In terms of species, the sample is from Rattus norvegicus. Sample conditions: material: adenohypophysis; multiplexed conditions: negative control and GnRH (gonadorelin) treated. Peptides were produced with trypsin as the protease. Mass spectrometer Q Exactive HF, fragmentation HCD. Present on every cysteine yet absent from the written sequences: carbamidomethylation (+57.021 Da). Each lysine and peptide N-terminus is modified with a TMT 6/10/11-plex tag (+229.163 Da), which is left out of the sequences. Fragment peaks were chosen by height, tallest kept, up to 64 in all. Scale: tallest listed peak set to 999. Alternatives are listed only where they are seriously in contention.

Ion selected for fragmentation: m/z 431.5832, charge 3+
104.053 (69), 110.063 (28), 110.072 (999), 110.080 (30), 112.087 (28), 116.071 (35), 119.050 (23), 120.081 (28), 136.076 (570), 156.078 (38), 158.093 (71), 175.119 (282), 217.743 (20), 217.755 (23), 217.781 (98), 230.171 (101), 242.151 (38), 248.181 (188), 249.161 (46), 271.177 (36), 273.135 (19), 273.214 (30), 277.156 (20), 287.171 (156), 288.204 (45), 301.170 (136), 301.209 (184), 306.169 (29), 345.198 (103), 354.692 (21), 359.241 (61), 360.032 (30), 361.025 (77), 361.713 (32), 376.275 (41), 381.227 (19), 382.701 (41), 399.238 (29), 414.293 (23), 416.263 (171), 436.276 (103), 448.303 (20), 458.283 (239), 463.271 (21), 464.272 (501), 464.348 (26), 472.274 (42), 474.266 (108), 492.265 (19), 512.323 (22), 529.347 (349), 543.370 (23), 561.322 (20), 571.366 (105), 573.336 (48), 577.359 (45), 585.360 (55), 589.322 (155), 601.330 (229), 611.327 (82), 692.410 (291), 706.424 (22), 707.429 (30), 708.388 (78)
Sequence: AYHYLQLR
Reliability: confident
Mods: only the fixed ones
Chemical formula: C58[13C]4H94N15[15N]O14
Theoretical neutral mass: 1291.7240 Da
Bond coverage: 7 of 7
Protein: Cytochrome c oxidase assembly protein COX14 (Cox14, Q5XFV8)
Position in protein: 34-41
Species: Rattus norvegicus
Neutral mass: 1291.728 Da
Order taken from the database: none
Fragment assignments: 110.072 is imm(H), 112.087 is imm(R-NH3), 136.076 is imm(Y), 158.093 is y1-NH3+, 175.119 is y1+, 230.171 is cleaved tag, 242.151 is internal LQ, 249.161 is internal YL-CO, 271.177 is y2-NH3+, 273.214 is a1+, 277.156 is internal YL, 288.204 is y2+, 301.170 is b3++, 301.209 is b1+, 382.701 is b4++, 399.238 is y3-NH3+, 416.263 is y3+, 436.276 is a2+, 464.272 is b2+, 512.323 is y4-NH3+, 529.347 is y4+, 573.336 is a3+, 601.330 is b3+, 692.410 is y5+